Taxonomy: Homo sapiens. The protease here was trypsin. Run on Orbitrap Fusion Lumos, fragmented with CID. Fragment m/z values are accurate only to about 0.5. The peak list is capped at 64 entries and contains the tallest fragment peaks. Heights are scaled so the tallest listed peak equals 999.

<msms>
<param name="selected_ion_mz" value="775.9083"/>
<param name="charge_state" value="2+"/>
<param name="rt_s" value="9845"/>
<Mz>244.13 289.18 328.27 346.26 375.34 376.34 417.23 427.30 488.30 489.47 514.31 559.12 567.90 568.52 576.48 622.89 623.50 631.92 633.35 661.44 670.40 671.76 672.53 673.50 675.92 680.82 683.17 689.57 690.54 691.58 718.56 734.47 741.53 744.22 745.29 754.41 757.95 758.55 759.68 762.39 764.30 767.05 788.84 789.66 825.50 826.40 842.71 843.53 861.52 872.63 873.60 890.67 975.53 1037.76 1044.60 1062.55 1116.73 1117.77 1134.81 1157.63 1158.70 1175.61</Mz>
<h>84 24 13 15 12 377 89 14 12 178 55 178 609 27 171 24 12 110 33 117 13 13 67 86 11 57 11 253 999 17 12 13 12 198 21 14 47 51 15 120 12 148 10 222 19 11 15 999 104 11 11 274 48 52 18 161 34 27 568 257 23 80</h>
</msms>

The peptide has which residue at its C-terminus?
Lysine (K)

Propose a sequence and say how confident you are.
[+42.0106]-MDQPFTVNSLK[+229.1629]
P(correct): 0.99

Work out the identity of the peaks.
  376.34 y1
  489.47 y2
  576.48 y3
  690.54 y4
  789.66 y5
  890.67 y6
  1037.76 y7
  1134.81 y8
  567.90 y8++
  631.92 y9++
  689.57 y10++
  289.18 b2
  417.23 b3
  514.31 b4
  661.44 b5
  762.39 b6
  861.52 b7
  975.53 b8
  1062.55 b9
  1175.61 b10
  672.53 y4-H2O
  673.50 y4-NH3
  1116.73 y8-H2O
  559.12 y8-H2O++
  622.89 y9-H2O++
  843.53 b7-H2O
  1157.63 b10-H2O
  633.35 a5
  767.05 p-H2O++
  691.58 y4 isotope

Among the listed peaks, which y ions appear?
y1, y2, y3, y4, y5, y6, y7, y8, y9 and y10.

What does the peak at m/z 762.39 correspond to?
What appears at m/z 762.39 is b6, namely the first 6 residues (MDQPFT), charge 1+.